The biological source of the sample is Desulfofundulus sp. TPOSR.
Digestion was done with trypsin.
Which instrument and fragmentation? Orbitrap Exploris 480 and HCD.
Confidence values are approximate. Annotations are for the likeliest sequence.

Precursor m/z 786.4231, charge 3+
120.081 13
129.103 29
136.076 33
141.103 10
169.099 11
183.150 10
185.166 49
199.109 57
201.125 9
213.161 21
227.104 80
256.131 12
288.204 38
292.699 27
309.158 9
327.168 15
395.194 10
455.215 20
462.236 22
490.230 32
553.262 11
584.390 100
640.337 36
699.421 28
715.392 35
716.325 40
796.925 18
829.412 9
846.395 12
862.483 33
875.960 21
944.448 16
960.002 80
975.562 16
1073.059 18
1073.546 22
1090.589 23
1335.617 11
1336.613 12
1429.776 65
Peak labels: y_1-H2O = 129.103, imm(Y) = 136.076, int PA-CO = 141.103, int PA = 169.099, a_2 = 185.166, int PE-CO = 199.109, b_2 = 213.161, int PE = 227.104, int PAS = 256.131, y_5^2 = 292.699, int PASA = 327.168, int PEPA = 395.194, int PELD = 455.215, int PASAY = 490.230, int PEPASA = 553.262, y_5 = 584.390, y_6 = 699.421, y_12^2 = 715.392, y_13^2 = 796.925, y_7 = 862.483, y_15^2 = 875.960, y_17^2 = 960.002, y_8 = 975.562, y_19^2 = 1073.059, y_9 = 1090.589, y_12 = 1429.776
Top candidate: VLPEPASAYPELDLYDPAIRK (almost certain, 99%)
PTMs: none; Elemental formula: C109H169N25O33; Mass error: +6.8 ppm; Intensity explained: 77%; Bonds covered: 10 of 20; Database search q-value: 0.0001; Protein: PmbA protein (SAMN02745219_01742, A0A1M6GI57); Stretches of unproven order: V1-L2, P3-E4, P5-A6, S7-A8, P10-L12, P17-K21